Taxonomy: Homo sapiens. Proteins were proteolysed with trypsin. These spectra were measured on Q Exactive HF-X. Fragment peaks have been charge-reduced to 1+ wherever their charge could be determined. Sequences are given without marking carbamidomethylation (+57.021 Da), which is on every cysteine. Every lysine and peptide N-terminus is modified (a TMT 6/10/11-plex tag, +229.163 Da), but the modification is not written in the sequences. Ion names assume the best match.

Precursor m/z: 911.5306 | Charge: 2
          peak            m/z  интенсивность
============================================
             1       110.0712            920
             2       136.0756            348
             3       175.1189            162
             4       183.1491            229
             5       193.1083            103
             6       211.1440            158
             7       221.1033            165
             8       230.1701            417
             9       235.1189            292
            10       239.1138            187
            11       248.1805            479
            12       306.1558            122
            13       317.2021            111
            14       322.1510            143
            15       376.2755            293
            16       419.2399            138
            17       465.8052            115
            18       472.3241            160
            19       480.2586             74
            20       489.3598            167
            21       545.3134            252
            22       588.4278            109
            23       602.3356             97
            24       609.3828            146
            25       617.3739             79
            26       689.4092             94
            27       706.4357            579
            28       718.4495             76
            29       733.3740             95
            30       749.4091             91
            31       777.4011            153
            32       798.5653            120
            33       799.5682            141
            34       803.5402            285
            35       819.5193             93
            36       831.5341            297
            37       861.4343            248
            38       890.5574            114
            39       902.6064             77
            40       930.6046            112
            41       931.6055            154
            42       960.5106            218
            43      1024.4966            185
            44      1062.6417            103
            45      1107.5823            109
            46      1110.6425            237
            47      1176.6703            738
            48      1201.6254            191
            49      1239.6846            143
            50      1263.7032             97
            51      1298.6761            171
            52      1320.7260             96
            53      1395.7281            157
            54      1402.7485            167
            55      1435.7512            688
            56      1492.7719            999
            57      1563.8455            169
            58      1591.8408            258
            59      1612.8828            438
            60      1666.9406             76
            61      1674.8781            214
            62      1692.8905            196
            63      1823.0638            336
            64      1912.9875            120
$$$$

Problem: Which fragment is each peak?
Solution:
376.2755  y_1
489.3598  y_2
588.4278  y_3
798.5653  y_5
317.2021  b_1
545.3134  b_3
602.3356  b_4
733.3740  b_5
861.4343  b_6
1024.4966  b_7
136.0756  imm. Y
230.1701  cleaved tag

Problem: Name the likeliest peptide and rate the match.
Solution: SIDGMQYPIVIK [0.99]

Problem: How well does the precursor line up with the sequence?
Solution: The mass error is -0.5 ppm, as the calculated m/z is 911.5311.

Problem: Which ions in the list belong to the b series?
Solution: b1, b3, b4, b5, b6 and b7.

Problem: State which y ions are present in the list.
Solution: y1, y2, y3 and y5.